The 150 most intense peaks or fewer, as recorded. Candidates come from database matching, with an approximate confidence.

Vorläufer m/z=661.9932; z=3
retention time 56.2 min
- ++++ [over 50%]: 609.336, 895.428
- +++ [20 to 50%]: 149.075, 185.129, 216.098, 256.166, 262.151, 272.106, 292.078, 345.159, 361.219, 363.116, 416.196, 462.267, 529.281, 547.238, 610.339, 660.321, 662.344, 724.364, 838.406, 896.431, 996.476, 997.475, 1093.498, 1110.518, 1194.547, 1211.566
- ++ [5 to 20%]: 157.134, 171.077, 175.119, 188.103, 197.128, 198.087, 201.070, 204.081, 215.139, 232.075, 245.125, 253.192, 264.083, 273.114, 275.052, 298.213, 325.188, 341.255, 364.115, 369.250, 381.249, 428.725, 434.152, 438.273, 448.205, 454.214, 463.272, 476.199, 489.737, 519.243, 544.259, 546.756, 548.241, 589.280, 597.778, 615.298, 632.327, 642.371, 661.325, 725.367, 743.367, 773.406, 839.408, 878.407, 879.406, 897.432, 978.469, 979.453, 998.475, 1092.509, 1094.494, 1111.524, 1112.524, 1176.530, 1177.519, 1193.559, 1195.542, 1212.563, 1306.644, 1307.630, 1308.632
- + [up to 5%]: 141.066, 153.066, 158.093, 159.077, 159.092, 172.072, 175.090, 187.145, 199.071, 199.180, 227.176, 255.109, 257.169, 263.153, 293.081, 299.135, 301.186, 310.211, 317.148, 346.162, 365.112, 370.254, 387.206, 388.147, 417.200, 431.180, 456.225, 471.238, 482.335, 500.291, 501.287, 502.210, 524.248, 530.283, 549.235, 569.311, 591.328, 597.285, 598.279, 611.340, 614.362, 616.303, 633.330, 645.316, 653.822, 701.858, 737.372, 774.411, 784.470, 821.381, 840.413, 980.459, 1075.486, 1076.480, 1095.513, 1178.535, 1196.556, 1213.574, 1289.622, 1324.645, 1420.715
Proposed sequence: MC(cam)AIALLTNTGNDFTVSR 99%
PTMs: carbamidomethylation on C2
Formula: C83H138N24O28S2
Intensity explained: 79%
Bonds covered: 16 of 17
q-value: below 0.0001
Source protein: Tellurium resistance protein terA (Partial) (terA, Q0RDE9)
Protein positions: 183-200
Order taken from the database: M1-C2
Assigned peaks:
  175.119 y1
  262.151 y2
  361.219 y3
  462.267 y4
  609.336 y5
  724.364 y6
  838.406 y7
  895.428 y8
  996.476 y9
  1110.518 y10
  1211.566 y11
  1324.645 y12
  292.078 b2
  363.116 b3
  476.199 b4
  547.238 b5
  660.321 b6
  773.406 b7
  158.093 y1-NH3
  245.125 y2-NH3
  591.328 y5-H2O
  821.381 y7-NH3
  878.407 y8-NH3
  978.469 y9-H2O
  979.453 y9-NH3
  489.737 y9-H2O^2+
  1092.509 y10-H2O
  1093.498 y10-NH3
  546.756 y10-H2O^2+
  1193.559 y11-H2O
  1194.547 y11-NH3
  597.285 y11-H2O^2+
  597.778 y11-NH3^2+
  1306.644 y12-H2O
  1307.630 y12-NH3
  653.822 y12-H2O^2+
  1420.715 y13-NH3
  264.083 a2
  448.205 a4
  519.243 a5
  632.327 a6
  141.066 internal TG-H2O
  157.134 internal AI-CO
  159.077 internal TG
  172.072 internal GN
  185.129 internal AI
  187.145 internal LT-CO
  188.103 internal TN-CO
  197.128 internal LT-H2O
  198.087 internal TN-H2O
  199.180 internal LL-CO
  204.081 internal C(cam)A-CO
  215.139 internal LT
  216.098 internal TN
  227.176 internal LL
  232.075 internal C(cam)A
  256.166 internal AIA
  298.213 internal IAL
  299.135 internal TNT-H2O
  317.148 internal TNT
  345.159 internal C(cam)AI
  369.250 internal AIAL
  388.147 internal TGND
  416.196 internal C(cam)AIA
  257.169 internal AIA iso1
  263.153 y2 iso1
  293.081 b2 iso1
  346.162 internal C(cam)AI iso1
  370.254 internal AIAL iso1
  417.200 internal C(cam)AIA iso1
  463.272 y4 iso1
  548.241 b5 iso1
  598.279 y11-NH3^2+ iso1
  610.339 y5 iso1
  611.340 y5 iso2
  633.330 a6 iso1
  661.325 b6 iso1
  725.367 y6 iso1
  774.411 b7 iso1
  839.408 y7 iso1
  840.413 y7 iso2
  879.406 y8-NH3 iso1
  896.431 y8 iso1
  897.432 y8 iso2
  980.459 y9-NH3 iso1
  997.475 y9 iso1
  998.475 y9 iso2
  1094.494 y10-NH3 iso1
  1111.524 y10 iso1
  1112.524 y10 iso2
  1195.542 y11-NH3 iso1
  1212.563 y11 iso1
  1213.574 y11 iso2
  1308.632 y12-NH3 iso1

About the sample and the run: The sample originates from Frankia alni ACN14a. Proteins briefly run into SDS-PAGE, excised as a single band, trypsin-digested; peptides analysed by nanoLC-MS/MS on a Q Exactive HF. Sample details: strain: ACN14a. Enzyme: trypsin.